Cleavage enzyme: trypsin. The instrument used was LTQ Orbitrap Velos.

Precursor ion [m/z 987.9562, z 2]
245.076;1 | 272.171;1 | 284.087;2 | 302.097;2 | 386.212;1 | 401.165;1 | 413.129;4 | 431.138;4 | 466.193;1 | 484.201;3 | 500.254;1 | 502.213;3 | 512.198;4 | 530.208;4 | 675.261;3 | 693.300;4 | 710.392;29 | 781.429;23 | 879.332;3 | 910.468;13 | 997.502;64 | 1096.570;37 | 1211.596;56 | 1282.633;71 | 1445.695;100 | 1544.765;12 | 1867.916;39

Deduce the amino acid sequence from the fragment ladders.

The precursor has m/z 987.9562 and charge 2+, which gives a neutral mass of 1973.898 Da.

y ions: C-terminus first, starting mass water plus a proton (19.018):
y2 272.171: +253.153 = a mass that would fit P + R
y3 386.212: +114.041 = N
y4 500.254: +114.042 = N
y6 710.392: +210.138 = a mass that would fit L/I + P
y7 781.429: +71.037 = A
y8 910.468: +129.039 = E
y9 997.502: +87.034 = S
y10 1096.570: +99.068 = V
y11 1211.596: +115.026 = D
y12 1282.633: +71.037 = A
y13 1445.695: +163.062 = Y
y14 1544.765: +99.070 = V
What remains between the final y ion and the whole peptide (MH+)? 430.14 = a stretch of undetermined residues

The b-ion series, read from the N-terminus, with a start of 1.007 (one proton):
b 302.097: +301.090 = a mass that would fit D + W
b 431.138: +129.041 = E
b 530.208: +99.070 = V
b 879.332: +349.124 = a mass that would fit W + Y

The steps fix (301.090 Da)EVYADVSEA(210.138 Da)NN(253.153 Da), where a mass stands for residues that they leave open.

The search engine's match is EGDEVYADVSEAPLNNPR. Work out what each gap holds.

The gap of 301.090 is EGD, calculated 301.091.
The gap of 210.138 is PL, calculated 210.137.
The gap of 253.153 is PR, calculated 253.154.
Its calculated mass is 1973.897 Da, and the precursor gives 1973.898.

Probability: 99%
Peaks accounted for: y2 at 272.171, y3 at 386.212, y4 at 500.254, y6 at 710.392, y7 at 781.429, y8 at 910.468, y9 at 997.502, y10 at 1096.570, y11 at 1211.596, y12 at 1282.633, y13 at 1445.695, y14 at 1544.765, b3 at 302.097, b4 at 431.138, b5 at 530.208, b8 at 879.332, b3-H2O at 284.087, b4-H2O at 413.129, b5-H2O at 512.198, b6-H2O at 675.261, a5 at 502.213, DE internal at 245.076, GDEV internal at 401.165